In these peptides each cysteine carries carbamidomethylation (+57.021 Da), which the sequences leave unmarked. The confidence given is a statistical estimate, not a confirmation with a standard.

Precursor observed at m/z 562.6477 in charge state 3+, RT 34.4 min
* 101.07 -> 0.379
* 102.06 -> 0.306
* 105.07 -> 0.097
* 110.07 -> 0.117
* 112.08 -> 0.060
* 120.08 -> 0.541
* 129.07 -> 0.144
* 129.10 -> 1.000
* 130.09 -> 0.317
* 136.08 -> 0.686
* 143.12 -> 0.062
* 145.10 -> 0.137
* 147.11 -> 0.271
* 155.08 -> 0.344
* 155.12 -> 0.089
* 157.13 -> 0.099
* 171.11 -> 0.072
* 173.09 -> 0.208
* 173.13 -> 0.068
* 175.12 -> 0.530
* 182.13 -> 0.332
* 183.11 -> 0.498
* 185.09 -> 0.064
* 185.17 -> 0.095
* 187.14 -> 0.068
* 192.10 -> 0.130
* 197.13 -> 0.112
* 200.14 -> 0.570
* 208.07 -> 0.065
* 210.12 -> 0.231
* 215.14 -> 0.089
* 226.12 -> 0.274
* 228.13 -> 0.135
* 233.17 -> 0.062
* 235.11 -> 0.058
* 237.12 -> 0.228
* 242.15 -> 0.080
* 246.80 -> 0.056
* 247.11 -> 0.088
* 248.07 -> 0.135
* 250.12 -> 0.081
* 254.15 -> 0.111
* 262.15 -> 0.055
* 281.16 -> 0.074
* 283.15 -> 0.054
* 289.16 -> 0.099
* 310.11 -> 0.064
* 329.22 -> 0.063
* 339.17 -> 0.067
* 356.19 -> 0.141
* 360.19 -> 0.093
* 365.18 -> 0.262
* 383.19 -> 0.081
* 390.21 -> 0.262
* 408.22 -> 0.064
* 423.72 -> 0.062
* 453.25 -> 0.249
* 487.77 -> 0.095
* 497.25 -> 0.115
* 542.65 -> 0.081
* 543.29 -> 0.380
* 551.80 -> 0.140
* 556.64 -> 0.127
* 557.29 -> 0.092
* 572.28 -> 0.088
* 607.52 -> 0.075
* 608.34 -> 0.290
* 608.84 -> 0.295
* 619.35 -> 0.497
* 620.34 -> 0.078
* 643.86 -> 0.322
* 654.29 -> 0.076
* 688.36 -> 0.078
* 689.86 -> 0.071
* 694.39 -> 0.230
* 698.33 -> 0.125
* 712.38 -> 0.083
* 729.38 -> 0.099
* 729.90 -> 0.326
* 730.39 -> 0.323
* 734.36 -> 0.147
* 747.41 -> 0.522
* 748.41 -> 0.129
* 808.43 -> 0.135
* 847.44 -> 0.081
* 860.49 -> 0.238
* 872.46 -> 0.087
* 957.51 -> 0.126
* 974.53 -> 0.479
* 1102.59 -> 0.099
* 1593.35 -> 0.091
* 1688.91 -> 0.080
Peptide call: QVATALQNLQTKTNR
Estimated probability: 99%
Mods: none
Calculated mass: 1684.9220 Da
Precursor error: -0.5 ppm
Cleavages seen: 12 of 14
Source protein: Vinculin (VCL, P18206)
Protein's organism: Homo sapiens
Precursor neutral mass: 1684.921 Da
Stretches of unproven order: Q1-V2, T11-K12
Peak annotations:
101.07 → a1
143.12 → VA-CO internal
145.10 → AT-CO internal
155.08 → AT-H2O internal
171.11 → VA internal
173.09 → AT internal
175.12 → y1
200.14 → a2
210.12 → b2-H2O
228.13 → b2
242.15 → LQ internal
281.16 → b3-H2O
289.16 → y2
356.19 → LQN internal
383.19 → b4-NH3
390.21 → y3
453.25 → b5-H2O
487.77 → y8^2+
543.29 → y9-NH3^2+
551.80 → y9^2+
556.64 → precursor-H2O^3+
608.34 → y10^2+
608.84 → y10^2+ M+1
619.35 → y5
643.86 → y11^2+
694.39 → y12^2+
729.90 → y13^2+
730.39 → y6-NH3
747.41 → y6
808.43 → b8-H2O
860.49 → y7
957.51 → y8-NH3
974.53 → y8
1102.59 → y9

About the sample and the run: The sample was sourced from Homo sapiens. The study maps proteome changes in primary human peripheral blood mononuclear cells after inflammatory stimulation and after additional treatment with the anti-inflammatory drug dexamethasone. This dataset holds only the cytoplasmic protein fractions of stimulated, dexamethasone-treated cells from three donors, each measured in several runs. Cytoplasmic protein fraction of PBMCs, tryptic digest, shotgun LC-MS/MS on a Q Exactive. The sample: material: peripheral blood mononuclear cells; treatment: inflammatory stimulation plus dexamethasone; extract: cytoplasmic proteins. The digest was prepared with trypsin. Dissociation method: HCD.